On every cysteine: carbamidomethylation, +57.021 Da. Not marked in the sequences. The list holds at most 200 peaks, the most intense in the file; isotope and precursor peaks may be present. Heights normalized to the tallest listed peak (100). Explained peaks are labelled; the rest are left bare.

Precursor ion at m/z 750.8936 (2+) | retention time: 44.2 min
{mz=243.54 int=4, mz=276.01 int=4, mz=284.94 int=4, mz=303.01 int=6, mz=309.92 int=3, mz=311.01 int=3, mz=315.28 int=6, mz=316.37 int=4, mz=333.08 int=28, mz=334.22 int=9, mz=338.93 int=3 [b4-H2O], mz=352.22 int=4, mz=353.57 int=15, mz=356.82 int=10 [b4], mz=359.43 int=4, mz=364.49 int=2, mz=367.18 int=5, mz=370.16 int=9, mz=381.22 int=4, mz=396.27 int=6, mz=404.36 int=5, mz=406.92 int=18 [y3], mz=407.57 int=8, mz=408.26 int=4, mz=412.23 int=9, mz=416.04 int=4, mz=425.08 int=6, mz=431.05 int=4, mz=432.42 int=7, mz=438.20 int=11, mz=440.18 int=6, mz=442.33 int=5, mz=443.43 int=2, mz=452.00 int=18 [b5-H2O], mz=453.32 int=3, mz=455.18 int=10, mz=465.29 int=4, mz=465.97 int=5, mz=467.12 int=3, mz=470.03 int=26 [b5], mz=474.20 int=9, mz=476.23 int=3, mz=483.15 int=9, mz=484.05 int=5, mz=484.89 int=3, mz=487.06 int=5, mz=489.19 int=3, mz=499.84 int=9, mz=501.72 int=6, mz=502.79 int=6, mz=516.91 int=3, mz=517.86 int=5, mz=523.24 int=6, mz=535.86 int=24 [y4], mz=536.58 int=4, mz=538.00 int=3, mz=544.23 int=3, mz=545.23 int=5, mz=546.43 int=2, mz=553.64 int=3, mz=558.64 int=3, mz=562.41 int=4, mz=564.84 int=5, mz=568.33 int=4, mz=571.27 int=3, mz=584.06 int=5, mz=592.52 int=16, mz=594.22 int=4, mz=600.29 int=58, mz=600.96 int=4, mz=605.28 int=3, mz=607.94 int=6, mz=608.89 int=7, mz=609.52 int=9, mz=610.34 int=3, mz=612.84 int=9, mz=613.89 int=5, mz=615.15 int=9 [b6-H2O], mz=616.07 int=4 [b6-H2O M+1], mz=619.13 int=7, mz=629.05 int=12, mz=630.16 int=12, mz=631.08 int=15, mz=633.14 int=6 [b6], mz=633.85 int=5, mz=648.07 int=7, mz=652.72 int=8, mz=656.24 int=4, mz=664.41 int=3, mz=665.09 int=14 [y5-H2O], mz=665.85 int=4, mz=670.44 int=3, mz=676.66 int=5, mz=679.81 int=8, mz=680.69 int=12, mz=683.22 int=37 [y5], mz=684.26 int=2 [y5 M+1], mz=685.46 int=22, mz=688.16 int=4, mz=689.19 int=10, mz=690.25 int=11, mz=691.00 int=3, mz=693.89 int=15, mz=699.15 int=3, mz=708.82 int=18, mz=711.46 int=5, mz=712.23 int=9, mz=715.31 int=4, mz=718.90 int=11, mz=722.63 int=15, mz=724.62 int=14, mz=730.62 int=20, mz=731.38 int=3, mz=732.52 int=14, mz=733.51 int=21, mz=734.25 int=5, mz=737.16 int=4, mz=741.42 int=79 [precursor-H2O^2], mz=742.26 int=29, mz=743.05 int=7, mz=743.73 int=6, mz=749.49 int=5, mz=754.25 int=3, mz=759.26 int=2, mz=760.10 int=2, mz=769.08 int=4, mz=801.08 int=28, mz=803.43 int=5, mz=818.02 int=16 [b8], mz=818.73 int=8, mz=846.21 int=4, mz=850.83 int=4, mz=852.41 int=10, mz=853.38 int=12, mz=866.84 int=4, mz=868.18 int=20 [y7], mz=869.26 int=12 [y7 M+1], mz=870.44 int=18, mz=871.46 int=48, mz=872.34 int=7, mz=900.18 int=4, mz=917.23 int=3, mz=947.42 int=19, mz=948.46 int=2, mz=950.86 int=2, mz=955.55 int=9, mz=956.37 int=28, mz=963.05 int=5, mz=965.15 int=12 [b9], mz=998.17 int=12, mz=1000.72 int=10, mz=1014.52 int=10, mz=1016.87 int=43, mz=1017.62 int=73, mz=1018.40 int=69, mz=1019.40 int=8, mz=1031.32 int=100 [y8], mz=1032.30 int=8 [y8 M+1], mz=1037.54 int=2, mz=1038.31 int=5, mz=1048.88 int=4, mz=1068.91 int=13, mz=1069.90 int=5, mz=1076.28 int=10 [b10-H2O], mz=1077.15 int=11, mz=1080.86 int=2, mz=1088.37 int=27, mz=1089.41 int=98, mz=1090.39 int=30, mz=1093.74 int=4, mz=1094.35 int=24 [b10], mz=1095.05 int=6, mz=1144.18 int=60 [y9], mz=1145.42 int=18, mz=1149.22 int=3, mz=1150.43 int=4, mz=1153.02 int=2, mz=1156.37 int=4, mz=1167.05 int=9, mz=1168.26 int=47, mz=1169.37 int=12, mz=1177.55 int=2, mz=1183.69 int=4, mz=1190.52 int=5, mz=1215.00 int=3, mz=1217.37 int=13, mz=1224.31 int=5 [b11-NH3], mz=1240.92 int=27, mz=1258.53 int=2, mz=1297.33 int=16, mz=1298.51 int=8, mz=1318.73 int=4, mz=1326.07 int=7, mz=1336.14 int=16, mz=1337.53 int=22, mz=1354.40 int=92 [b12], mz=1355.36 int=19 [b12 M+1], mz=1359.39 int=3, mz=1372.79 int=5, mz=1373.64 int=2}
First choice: AATILYNAFEM(ox)IK - near certain, 99%
Chemical formula: C69H109N15O20S | Theoretical neutral mass: 1499.7694 Da | Intensity explained: 27% | Backbone bonds with an ion: 7 of 12 | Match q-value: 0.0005 | Protein: Small ribosomal subunit protein uS7 (rpsG, A0A2T5IPA7) | Protein positions: 39-51 | Organism: Trichococcus patagoniensis | Neutral mass: 1499.773 Da | Order not fixed by the main ion series: A1-I4, N7-A8, M11-I12

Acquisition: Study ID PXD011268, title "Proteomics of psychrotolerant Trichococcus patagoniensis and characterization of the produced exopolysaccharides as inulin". Sample species: Trichococcus patagoniensis. Conditions of this sample: strain: DSM 18806T; material: cells; treatment: growth at 30 °C; extract: French press lysate, in-gel tryptic digest; fraction: gel slice d. Proteolysis: trypsin. The spectra come from LTQ Orbitrap, and fragmentation was by CID. Fragment tolerance: 0.5 m/z.